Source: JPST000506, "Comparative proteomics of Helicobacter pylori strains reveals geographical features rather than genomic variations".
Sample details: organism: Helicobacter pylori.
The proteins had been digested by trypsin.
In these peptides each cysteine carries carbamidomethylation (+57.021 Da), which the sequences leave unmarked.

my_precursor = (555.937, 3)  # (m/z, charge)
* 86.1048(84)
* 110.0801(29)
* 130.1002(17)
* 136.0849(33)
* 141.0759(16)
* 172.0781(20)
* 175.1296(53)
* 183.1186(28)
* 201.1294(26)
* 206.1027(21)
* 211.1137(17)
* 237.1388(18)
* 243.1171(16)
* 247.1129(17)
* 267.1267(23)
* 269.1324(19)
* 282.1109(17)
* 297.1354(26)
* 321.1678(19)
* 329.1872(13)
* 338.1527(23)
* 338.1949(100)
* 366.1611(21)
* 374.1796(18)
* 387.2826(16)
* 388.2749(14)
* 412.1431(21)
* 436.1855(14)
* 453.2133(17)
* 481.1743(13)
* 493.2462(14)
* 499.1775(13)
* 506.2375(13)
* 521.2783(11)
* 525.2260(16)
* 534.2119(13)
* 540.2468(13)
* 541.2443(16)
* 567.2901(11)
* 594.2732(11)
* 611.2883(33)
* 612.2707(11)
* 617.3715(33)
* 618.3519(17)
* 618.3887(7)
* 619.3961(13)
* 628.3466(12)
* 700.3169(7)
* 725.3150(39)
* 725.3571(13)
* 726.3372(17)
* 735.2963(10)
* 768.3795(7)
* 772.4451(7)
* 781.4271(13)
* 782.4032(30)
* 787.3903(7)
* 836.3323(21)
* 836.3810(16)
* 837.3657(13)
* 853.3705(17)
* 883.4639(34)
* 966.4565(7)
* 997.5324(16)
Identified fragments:
y3 +DYR 453.21
y4 +S 540.25
y5 +A 611.29
y6 +N 725.32
y7 +Q 853.37
y8 +L 966.46
b8 700.32
y3-NH3 436.19
y5-H2O++ 297.14
y7-NH3 836.33
b6-NH3 525.23
b7-NH3 612.27
Best hit: IANGADSALQNASDYR (90%)
Mods: none; Monoisotopic mass: 1664.7754 Da; Intensity explained: 17%; Bond coverage: 6 of 15; Protein: Uncharacterized MscS family protein jhp_0969 (jhp_0969, Q9ZKG7); Residues: 515-530; Observed mass: 1664.789 Da